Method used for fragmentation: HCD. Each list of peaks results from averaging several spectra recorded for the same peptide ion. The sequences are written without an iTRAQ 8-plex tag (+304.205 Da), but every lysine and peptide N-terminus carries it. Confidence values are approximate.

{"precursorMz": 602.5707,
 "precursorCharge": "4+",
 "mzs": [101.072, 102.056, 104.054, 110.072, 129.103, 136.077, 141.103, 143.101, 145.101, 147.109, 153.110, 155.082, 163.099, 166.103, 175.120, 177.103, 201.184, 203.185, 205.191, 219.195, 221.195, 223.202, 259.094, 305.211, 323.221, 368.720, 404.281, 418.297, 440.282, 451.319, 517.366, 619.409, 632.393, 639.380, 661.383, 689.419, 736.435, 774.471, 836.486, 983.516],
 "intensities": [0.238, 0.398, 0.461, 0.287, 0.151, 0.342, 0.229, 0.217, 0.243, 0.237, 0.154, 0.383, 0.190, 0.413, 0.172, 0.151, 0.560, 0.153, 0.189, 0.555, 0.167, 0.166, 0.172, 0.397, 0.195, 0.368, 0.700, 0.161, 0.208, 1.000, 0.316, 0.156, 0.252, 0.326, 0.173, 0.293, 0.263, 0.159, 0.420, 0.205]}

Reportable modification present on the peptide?
Yes, it carries deamidation on N3 and oxidation on M6.

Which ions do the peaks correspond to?
451.319 y1 +K, 639.380 y3 +GM, 736.435 y4 +P, 368.720 y4^2, 404.281 b1 +V, 517.366 b2 +I, 632.393 b3 +N(deam), 689.419 b4 +G, 836.486 b5 +F, 983.516 b6 +M(ox), 101.072 immonium Q, 102.056 immonium E, 104.054 immonium M, 305.211 cleaved tag

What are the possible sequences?
VIN(deam)GFM(ox)IQGGGFEPGMK, probability 99%

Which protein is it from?
Peptidyl-prolyl cis-trans isomerase B (ppiB, P23869), residues 44 to 60.

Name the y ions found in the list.
y1, y3 and y4.